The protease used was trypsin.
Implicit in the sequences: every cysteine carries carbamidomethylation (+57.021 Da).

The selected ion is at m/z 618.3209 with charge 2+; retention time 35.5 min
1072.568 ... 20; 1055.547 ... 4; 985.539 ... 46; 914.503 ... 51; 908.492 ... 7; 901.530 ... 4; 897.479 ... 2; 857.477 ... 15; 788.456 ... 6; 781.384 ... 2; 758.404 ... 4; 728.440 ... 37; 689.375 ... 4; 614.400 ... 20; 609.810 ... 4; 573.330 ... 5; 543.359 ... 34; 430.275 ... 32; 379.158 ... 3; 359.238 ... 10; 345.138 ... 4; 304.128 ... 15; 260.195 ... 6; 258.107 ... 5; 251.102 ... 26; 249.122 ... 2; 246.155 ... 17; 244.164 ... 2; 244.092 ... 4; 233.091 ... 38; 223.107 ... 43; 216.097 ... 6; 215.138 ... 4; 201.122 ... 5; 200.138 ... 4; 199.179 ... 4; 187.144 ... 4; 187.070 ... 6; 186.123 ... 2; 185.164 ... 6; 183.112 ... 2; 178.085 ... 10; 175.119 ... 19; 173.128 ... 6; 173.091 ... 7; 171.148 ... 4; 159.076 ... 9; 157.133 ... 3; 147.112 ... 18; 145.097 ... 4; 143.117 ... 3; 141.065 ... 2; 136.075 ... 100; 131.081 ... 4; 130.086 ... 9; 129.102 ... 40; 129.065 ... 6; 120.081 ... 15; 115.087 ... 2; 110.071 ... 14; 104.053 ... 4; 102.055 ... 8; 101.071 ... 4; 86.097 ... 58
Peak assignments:
  175.12 y1 +R
  246.16 y2 +A
  359.24 y3 +I
  430.28 y4 +A
  543.36 y5 +L
  614.40 y6 +A
  728.44 y7 +N
  857.48 y8 +E
  914.50 y9 +G
  985.54 y10 +A
  1072.57 y11 +S
  251.10 b2 +YS
  379.16 b4 +AG
  897.48 y9-NH3
  1055.55 y11-NH3
  233.09 b2-H2O
  304.13 b3-H2O
  223.11 a2
  609.81 precursor-NH3++
  101.07 int(AG-CO)
  129.07 int(AG)
  131.08 int(SA-CO)
  141.07 int(SA-H2O)
  159.08 int(SA)
  187.07 int(GE)
  216.10 int(SAG)
  244.09 int(EN)
  258.11 int(AGE)
  345.14 int(SAGE)
  86.10 imm(L/I)
  102.06 imm(E)
  136.08 imm(Y)
Sequence: YSAGENALAIAR 99%
Theoretical neutral mass: 1234.6306 Da
Precursor mass error: -2.7 ppm
Intensity explained: 75%
Measured neutral mass: 1234.627 Da
Order not shown by the fragments: none